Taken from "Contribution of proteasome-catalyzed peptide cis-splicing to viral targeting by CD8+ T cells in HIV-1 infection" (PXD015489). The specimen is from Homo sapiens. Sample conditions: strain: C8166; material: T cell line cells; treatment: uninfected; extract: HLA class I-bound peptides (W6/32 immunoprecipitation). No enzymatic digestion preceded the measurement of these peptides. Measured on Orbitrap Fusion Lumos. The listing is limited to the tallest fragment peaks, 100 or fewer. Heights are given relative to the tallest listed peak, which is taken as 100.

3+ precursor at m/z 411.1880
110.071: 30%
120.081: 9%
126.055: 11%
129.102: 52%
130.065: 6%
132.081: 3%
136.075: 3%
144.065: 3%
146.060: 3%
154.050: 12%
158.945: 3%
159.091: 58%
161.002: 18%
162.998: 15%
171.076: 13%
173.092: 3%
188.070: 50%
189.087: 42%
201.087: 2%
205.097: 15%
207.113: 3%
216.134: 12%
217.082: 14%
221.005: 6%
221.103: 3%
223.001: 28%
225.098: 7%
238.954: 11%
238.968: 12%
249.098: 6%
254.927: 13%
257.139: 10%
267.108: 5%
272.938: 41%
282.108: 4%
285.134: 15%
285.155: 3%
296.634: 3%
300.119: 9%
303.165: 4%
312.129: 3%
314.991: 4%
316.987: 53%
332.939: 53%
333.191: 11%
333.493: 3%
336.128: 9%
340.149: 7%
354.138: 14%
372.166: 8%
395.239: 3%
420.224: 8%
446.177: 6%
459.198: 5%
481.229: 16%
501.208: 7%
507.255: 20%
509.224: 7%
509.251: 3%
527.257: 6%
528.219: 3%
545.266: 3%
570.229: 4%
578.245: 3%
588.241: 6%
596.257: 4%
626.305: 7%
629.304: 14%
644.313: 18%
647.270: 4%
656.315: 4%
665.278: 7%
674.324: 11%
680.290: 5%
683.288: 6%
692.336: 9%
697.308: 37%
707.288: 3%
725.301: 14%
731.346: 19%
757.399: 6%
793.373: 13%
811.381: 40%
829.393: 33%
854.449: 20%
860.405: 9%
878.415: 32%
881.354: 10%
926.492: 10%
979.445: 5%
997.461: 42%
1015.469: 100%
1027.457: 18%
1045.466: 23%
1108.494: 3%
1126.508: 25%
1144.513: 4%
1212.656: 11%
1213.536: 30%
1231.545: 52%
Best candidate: SEHFSHSSKW (prob. 99%)
Formula: C55H74N16O17
Monoisotopic mass: 1230.5418 Da
Intensity explained: 45%
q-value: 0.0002
From protein: Sperm-associated antigen 5 (SPAG5, Q96R06)
Protein's organism: Homo sapiens
Stretches of unproven order: none
Peak labels:
| m/z | ion |
|---|---|
| 1015.469 | y(8)+ |
| 159.091 | immonium W |
| 1231.545 | precursor+ |
| 189.087 | a(2)+ |
| 997.461 | y(8)-H2O+ |
| 697.308 | a(6)+ |
| 878.415 | y(7)+ |
| 110.071 | immonium H |
| 1126.508 | y(9)-H2O+ |
| 507.255 | y(4)+ |
| 731.346 | y(6)+ |
| 644.313 | y(5)+ |
| 1027.457 | b(9)+ |
| 205.097 | y(1)+ |
| 217.082 | b(2)+ |
| 354.138 | b(3)+ |
| 725.301 | b(6)+ |
| 333.191 | y(2)+ |
| 881.354 | b(8)-H2O+ |
| 336.128 | b(3)-H2O+ |
| 860.405 | y(7)-H2O+ |
| 120.081 | immonium F |
| 420.224 | y(3)+ |
| 372.166 | int. HFS |
| 501.208 | b(4)+ |
| 509.224 | int. HFSH |
| 626.305 | y(5)-H2O+ |
| 588.241 | b(5)+ |
| 459.198 | int. FSHS |
| 303.165 | int. SSK |
| 570.229 | b(5)-H2O+ |
| 1144.513 | y(9)+ |
| 312.129 | int. SHS |
| 285.155 | int. SSK-H2O |
| 707.288 | b(6)-H2O+ |